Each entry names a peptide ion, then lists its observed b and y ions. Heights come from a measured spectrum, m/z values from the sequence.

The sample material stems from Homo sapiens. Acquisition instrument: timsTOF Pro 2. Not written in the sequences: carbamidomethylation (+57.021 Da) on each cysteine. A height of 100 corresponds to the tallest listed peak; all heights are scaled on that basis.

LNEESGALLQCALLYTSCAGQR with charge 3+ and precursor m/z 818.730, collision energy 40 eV
303.178 59 y2
357.177 33 b3
360.199 31 y3
390.177 17 y7^2
431.236 8 y4
486.219 22 b4
528.251 7 y9^2
573.251 3 b5
591.267 29 y5
630.273 26 b6
678.299 28 y6
700.326 53 y12^2
701.310 22 b7
779.346 100 y7
814.394 34 b8
927.478 46 b9
942.410 73 y8
1055.494 40 y9
1055.537 33 b10
1168.578 29 y10
1239.615 20 y11
1399.646 28 y12
1527.704 19 y13

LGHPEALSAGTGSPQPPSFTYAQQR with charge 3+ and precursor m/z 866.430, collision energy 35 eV
308.172 37 b3
517.767 46 b11^2
589.794 78 b13^2
597.799 100 y10^2
605.304 45 b6
638.320 31 b14^2
665.337 20 y5
702.349 50 b15^2
710.354 88 y12^2
718.388 49 b7
750.876 45 b16^2
766.384 42 y6
861.416 24 y16^2
913.453 34 y7
1034.526 22 b11
1091.548 10 b12
1097.537 32 y9
1148.056 34 b23^2
1178.580 22 b13
1194.590 31 y10
1322.649 22 y11
1403.691 31 b15
1419.702 27 y12

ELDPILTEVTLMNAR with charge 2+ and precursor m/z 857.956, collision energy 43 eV
358.161 64 b3
360.199 49 y3
455.214 46 b4
491.239 61 y4
568.298 73 b5
604.324 41 y5
681.382 48 b6
705.371 100 y6
782.429 35 b7
804.440 58 y7
933.482 38 y8
1010.540 34 b9
1034.530 98 y9
1147.614 25 y10
1260.698 16 y11
1357.751 17 y12
1472.778 21 y13

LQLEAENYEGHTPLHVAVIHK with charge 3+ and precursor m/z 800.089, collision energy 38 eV
242.150 36 b2
284.172 47 y2
397.256 39 y3
484.277 50 b4
507.316 51 y9^2
557.840 77 y10^2
567.361 23 y5
654.880 54 y12^2
666.430 41 y6
693.320 39 b12^2
798.389 23 b14^2
800.933 37 y14^2
803.489 61 y7
857.955 49 y15^2
916.573 32 y8
922.476 23 y16^2
951.971 40 b17^2
957.995 53 y17^2
961.463 31 b8
1001.505 38 b18^2
1013.625 44 y9
1022.516 45 y18^2
1079.058 100 y19^2
1147.527 45 b10
1251.732 24 y11
1437.796 19 y13

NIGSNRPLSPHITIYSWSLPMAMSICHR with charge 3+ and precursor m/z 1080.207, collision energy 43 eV
472.209 48 y3
642.332 48 b6
694.376 100 b13^2
750.918 89 b14^2
803.365 84 y6
832.449 76 b15^2
874.402 41 y7
939.501 84 b9
969.005 70 b17^2
1012.521 91 b18^2
1102.495 51 y9
1215.579 17 y10
1302.612 40 y11

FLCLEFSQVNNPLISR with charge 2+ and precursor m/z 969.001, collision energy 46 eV
261.160 76 b2
375.235 73 y3
421.190 43 b3
534.274 42 b4
585.372 99 y5
663.317 62 b5
699.415 100 y6
813.458 27 y7
897.417 47 b7
912.526 55 y8
1040.585 16 y9
1124.544 37 b9
1127.617 63 y10
1274.685 28 y11
1403.728 32 y12

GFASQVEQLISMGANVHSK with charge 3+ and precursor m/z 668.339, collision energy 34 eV
276.134 57 b3
371.204 57 y3
470.272 46 y4
522.269 57 y10^2
584.315 50 y5
590.293 30 b6
655.352 27 y6
707.361 53 y13^2
712.374 56 y7
719.336 74 b7
843.414 70 y8
847.394 24 b8
864.441 71 y16^2
885.436 44 b17^2
930.446 76 y9
960.479 100 b9
1043.530 77 y10
1156.614 27 y11
1160.595 13 b11
1284.673 13 y12
1413.715 28 y13

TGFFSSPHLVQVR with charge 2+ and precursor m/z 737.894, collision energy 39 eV
306.145 14 b3
402.246 37 y3
453.213 18 b4
501.314 26 y4
540.245 15 b5
614.398 18 y5
724.330 18 b7
751.457 15 y6
848.510 100 y7
861.389 10 b8
935.542 26 y8
974.473 20 b9
1022.574 38 y9
1073.542 14 b10
1201.600 16 b11

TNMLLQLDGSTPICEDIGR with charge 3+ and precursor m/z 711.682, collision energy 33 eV
431.708 51 y7^2
480.234 100 y8^2
701.365 25 b6
749.325 53 y6
837.412 32 y15^2
862.409 69 y7
1073.530 26 b10
1174.577 21 b11

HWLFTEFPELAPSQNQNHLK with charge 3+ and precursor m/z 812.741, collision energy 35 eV
407.698 55 b6^2
437.230 46 b3
484.749 43 y8^2
529.758 31 b8^2
533.275 93 y9^2
568.794 54 y10^2
584.298 33 b4
594.280 90 b9^2
639.357 36 y5
650.822 100 b10^2
686.340 59 b11^2
738.384 28 y13^2
753.400 74 y6
811.918 56 y14^2
814.388 73 b6
926.963 33 y16^2
961.457 84 b7
963.463 42 b16^2
968.491 53 y8
1000.497 53 y17^2
1057.039 46 y18^2
1065.544 25 y9
1136.581 49 y10
1187.552 28 b9
1300.636 25 b10
1371.673 21 b11
1378.707 12 y12
1475.760 17 y13

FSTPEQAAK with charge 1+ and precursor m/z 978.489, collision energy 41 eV
289.187 100 y3
643.341 45 y6
690.309 76 b6
744.389 62 y7
832.384 64 b8

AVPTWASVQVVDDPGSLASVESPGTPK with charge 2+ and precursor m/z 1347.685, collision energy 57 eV
499.287 27 y5
586.320 63 y6
626.330 77 b6
713.362 61 b7
715.362 36 y7
812.430 48 b8
814.430 49 y8
901.463 41 y9
940.489 61 b9
972.500 61 y10
1039.557 29 b10
1138.625 100 b11
1172.616 56 y12
1326.690 49 y14
1655.812 40 y17

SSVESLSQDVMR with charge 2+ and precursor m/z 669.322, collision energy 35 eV
405.228 100 y3
490.214 48 b5
520.255 47 y4
648.313 54 y5
735.345 53 y6
848.429 33 y7
933.416 19 b9
935.461 79 y8
1064.504 41 y9
1163.573 26 y10
1250.604 19 y11

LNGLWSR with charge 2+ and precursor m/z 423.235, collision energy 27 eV
285.156 66 b3
448.230 89 y3
561.314 61 y4
618.336 100 y5
732.379 64 y6